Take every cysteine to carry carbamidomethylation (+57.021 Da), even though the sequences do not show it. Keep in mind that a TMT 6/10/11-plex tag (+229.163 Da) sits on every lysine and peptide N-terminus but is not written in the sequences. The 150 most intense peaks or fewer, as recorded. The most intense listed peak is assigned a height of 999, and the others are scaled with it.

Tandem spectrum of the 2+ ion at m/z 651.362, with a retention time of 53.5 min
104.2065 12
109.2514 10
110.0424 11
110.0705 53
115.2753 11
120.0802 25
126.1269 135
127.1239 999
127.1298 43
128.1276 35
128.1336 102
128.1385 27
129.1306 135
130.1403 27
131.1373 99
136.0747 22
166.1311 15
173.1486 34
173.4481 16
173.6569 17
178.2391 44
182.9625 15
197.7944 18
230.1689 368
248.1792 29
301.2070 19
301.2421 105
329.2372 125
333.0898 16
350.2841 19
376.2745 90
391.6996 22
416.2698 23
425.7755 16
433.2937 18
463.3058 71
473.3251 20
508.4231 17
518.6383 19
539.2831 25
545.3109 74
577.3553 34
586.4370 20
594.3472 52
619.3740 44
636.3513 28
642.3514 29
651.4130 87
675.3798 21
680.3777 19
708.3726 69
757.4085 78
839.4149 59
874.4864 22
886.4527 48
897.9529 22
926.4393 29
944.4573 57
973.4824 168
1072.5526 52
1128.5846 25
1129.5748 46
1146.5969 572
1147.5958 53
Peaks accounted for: 127.1239 [reporter], 230.1689 [intact tag], 973.4824 [y6], 129.1306 [reporter], 126.1269 [reporter], 329.2372 [b1], 301.2421 [a1], 128.1336 [reporter], 131.1373 [reporter], 376.2745 [y1], 757.4085 [y4], 545.3109 [b3], 463.3058 [y2], 708.3726 [b4], 839.4149 [b5], 594.3472 [y3], 886.4527 [y5], 127.1298 [reporter], 128.1276 [reporter], 642.3514 [parent-H2O 2+], 926.4393 [b6], 128.1385 [reporter], 130.1403 [reporter], 416.2698 [b2], 136.0747 [immonium Y], 680.3777 [a4]
Sequence: VSEYMSK (confidence 0.99)
Modifications: only the fixed ones | Bonds covered: 6 of 6 | From protein: S-(hydroxymethyl)glutathione dehydrogenase (ADH5, A0ABI7ZZ88) | Residues: 332-338 | Precursor neutral mass: 1300.709 Da | Specificity: one end was not made by the enzyme

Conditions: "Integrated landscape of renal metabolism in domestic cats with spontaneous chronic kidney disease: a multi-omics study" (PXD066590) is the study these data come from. Species sampled: Felis catus. Sample conditions: material: kidney cortex. Proteins were proteolysed with trypsin. Mass spectrometer: Orbitrap Fusion Lumos.